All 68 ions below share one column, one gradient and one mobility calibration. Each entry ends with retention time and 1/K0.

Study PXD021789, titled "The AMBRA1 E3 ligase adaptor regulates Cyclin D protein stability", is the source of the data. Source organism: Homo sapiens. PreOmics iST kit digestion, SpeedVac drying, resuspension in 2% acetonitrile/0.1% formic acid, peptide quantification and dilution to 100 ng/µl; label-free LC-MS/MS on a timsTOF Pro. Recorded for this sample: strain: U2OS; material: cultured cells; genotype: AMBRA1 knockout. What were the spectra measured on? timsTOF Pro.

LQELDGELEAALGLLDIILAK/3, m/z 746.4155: 47.1 min, 1/K0 1.020
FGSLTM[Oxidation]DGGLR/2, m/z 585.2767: 14.8 min, 1/K0 0.901
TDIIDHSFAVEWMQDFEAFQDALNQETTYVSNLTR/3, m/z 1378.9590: 46.9 min, 1/K0 1.190
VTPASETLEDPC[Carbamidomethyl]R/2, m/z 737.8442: 11.9 min, 1/K0 0.996
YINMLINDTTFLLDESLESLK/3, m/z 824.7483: 43.7 min, 1/K0 1.039
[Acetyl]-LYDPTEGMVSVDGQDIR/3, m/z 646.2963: 16.8 min, 1/K0 0.934
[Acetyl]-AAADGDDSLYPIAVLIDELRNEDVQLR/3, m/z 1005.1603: 44.9 min, 1/K0 1.078
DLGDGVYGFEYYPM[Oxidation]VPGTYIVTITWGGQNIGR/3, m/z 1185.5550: 39.0 min, 1/K0 1.106
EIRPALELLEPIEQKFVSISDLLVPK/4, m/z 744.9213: 43.5 min, 1/K0 1.016
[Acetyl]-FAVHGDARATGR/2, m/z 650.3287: 6.7 min, 1/K0 0.998
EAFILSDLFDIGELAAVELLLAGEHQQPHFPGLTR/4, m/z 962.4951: 47.0 min, 1/K0 1.113
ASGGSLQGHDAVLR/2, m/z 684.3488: 8.4 min, 1/K0 1.020
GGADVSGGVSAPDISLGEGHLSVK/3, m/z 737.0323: 21.2 min, 1/K0 1.004
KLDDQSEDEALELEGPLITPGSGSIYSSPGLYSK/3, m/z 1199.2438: 28.5 min, 1/K0 1.109
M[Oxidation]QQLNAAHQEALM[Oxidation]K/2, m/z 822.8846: 7.3 min, 1/K0 1.124
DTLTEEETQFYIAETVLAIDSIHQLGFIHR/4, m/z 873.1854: 44.1 min, 1/K0 1.069
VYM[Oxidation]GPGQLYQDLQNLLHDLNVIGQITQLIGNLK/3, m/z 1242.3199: 47.1 min, 1/K0 1.195
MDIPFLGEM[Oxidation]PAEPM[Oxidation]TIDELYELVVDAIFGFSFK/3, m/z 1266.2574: 47.3 min, 1/K0 1.250
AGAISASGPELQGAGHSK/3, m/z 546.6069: 9.7 min, 1/K0 0.864
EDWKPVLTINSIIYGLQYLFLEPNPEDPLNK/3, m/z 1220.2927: 47.0 min, 1/K0 1.116
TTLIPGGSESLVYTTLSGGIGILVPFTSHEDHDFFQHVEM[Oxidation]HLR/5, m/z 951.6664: 39.4 min, 1/K0 1.090
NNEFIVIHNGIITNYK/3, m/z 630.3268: 22.3 min, 1/K0 0.901
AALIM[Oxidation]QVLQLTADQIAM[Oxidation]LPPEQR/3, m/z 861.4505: 39.9 min, 1/K0 1.059
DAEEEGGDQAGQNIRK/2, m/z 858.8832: 1.1 min, 1/K0 1.076
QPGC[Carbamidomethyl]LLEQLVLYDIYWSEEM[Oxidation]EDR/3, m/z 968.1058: 42.0 min, 1/K0 1.137
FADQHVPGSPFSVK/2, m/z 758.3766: 17.0 min, 1/K0 1.044
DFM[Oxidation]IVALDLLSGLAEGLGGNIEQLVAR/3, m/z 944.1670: 47.2 min, 1/K0 1.186
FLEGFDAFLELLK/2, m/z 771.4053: 42.4 min, 1/K0 1.038
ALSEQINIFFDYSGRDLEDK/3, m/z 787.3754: 29.0 min, 1/K0 0.966
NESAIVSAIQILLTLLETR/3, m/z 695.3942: 47.2 min, 1/K0 0.954
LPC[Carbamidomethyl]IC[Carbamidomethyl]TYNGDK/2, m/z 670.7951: 14.7 min, 1/K0 0.965
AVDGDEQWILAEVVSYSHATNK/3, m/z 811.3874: 31.8 min, 1/K0 1.050
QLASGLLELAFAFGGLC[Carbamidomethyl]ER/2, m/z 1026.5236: 42.7 min, 1/K0 1.191
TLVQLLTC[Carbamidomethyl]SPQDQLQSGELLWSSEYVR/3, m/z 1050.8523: 36.1 min, 1/K0 1.090
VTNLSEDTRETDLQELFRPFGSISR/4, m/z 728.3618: 28.7 min, 1/K0 0.946
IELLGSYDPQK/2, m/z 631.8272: 19.3 min, 1/K0 0.950
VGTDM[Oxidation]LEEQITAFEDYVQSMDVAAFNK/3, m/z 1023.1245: 42.2 min, 1/K0 1.168
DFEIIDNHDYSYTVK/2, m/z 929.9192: 21.1 min, 1/K0 1.158
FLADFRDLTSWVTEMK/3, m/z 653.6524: 35.5 min, 1/K0 0.866
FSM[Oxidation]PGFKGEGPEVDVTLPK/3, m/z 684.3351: 21.3 min, 1/K0 0.922
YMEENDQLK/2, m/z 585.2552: 7.5 min, 1/K0 0.917
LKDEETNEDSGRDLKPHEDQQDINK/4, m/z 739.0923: 6.9 min, 1/K0 0.934
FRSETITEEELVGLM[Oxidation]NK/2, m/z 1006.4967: 20.6 min, 1/K0 1.201
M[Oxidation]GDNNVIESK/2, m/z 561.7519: 1.5 min, 1/K0 0.882
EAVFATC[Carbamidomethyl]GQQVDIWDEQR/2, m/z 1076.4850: 23.2 min, 1/K0 1.201
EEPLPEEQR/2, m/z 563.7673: 7.3 min, 1/K0 0.873
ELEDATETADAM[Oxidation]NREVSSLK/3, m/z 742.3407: 13.9 min, 1/K0 0.914
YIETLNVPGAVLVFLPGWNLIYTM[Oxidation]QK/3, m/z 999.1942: 44.7 min, 1/K0 1.238
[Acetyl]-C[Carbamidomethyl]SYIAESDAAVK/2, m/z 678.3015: 4.6 min, 1/K0 0.999
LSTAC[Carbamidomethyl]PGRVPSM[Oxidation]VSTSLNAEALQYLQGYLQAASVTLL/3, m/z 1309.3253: 44.3 min, 1/K0 1.258
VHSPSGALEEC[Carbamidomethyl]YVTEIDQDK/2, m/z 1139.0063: 19.9 min, 1/K0 1.235
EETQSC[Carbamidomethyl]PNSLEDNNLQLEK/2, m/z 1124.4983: 16.0 min, 1/K0 1.202
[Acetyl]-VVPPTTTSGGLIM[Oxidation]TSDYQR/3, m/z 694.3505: 21.7 min, 1/K0 0.909
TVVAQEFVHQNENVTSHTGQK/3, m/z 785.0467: 13.3 min, 1/K0 1.013
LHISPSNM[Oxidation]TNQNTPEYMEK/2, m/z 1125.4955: 13.6 min, 1/K0 1.203
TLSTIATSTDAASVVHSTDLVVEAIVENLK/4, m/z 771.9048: 43.3 min, 1/K0 1.015
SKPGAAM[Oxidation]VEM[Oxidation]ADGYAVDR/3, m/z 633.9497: 11.1 min, 1/K0 0.886
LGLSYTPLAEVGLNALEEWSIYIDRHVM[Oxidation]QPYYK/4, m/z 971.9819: 45.7 min, 1/K0 1.091
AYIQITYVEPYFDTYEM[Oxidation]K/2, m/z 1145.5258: 29.2 min, 1/K0 1.267
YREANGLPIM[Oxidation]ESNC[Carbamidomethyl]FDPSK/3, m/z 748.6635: 17.8 min, 1/K0 0.902
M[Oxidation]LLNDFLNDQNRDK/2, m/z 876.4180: 20.0 min, 1/K0 1.123
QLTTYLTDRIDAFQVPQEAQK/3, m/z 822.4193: 25.6 min, 1/K0 0.969
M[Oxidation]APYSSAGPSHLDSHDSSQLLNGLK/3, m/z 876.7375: 18.9 min, 1/K0 1.000
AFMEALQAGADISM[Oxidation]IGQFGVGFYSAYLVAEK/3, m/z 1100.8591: 44.8 min, 1/K0 1.251
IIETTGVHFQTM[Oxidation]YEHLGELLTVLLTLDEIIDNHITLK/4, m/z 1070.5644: 46.9 min, 1/K0 1.227
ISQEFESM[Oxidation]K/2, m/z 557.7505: 6.5 min, 1/K0 0.856
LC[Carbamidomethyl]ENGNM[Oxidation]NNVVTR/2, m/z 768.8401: 6.7 min, 1/K0 1.013
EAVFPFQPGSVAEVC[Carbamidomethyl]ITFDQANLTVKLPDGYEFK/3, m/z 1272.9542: 38.2 min, 1/K0 1.176